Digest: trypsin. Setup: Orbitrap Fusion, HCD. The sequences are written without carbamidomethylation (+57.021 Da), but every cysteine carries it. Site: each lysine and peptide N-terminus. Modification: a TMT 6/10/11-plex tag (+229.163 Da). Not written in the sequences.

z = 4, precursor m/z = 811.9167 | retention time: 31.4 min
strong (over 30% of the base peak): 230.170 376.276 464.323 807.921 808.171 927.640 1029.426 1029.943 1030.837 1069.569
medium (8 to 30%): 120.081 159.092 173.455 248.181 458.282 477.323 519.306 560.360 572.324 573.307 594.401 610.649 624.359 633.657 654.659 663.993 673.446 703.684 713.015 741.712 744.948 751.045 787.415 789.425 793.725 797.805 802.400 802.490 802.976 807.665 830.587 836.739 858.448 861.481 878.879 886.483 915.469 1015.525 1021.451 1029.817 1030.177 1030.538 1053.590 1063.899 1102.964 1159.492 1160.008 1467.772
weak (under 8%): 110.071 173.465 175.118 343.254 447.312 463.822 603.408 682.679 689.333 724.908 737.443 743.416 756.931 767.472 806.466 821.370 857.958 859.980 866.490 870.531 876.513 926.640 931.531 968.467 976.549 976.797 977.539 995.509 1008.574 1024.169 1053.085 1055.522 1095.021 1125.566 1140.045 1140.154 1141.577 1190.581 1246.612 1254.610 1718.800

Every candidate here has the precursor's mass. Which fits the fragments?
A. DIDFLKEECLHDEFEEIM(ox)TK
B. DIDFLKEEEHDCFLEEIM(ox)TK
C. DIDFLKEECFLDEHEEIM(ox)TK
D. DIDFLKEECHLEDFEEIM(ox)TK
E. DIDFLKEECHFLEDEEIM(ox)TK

Answer B: DIDFLKEEEHDCFLEEIM(ox)TK. Count of matched b and y ions: 13 for A, 18 for B, 13 for C, 13 for D and 13 for E.

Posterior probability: 99%
Marked peaks:
110.071 imm(H)
120.081 imm(F)
230.170 tag ion
376.276 y1
458.282 b2
477.323 y2
560.360 y3-CH4SO
573.307 b3
610.649 b11+++
624.359 y3
663.993 b12+++
673.446 y4-CH4SO
713.015 b13+++
724.908 b8++
737.443 y4
789.425 b9++
793.725 b15+++
802.490 y5-CH4SO
807.665 parent-NH3++++
807.921 parent-NH3++++ M+1
808.171 parent-NH3++++ M+2
836.739 b16+++
857.958 b10++
866.490 y5
915.469 b11++
931.531 y6-CH4SO
1125.566 b14++
1254.610 b16++